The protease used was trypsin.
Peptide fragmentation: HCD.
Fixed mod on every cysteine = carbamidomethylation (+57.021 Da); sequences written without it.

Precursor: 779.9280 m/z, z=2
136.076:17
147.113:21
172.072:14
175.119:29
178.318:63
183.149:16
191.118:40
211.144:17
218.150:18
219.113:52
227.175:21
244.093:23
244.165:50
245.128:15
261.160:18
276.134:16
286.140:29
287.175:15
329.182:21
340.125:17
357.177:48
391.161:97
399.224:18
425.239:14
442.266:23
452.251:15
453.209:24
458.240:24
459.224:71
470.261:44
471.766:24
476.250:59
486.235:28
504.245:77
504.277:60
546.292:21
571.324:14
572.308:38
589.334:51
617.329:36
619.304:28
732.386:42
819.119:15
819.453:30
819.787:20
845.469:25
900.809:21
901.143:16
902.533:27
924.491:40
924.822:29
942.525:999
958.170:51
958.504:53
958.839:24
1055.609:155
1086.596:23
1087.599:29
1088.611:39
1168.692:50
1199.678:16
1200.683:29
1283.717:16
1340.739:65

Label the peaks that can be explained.
ion	m/z
y1 +R	175.12
y4 +SLE	504.28
y5 +D	619.30
y6 +I	732.39
y7 +I	845.47
y8 +P	942.53
y8 2+	471.77
y9 +L	1055.61
y10 +L	1168.69
y11 +D	1283.72
y12 +G	1340.74
b2 +FA	219.11
b3 +G	276.13
b4 +D	391.16
b5 +L	504.25
b6 +L	617.33
b5-H2O	486.24
a2	191.12
a5	476.25
a6	589.33
LP-CO internal	183.15
LP internal	211.14
LL internal	227.18
AGD internal	244.09
GDL internal	286.14
AGDL internal	357.18
GDLL internal	399.22

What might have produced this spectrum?
FAGDLLPIIDSLER (99%)

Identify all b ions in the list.
b2, b3, b4, b5 and b6.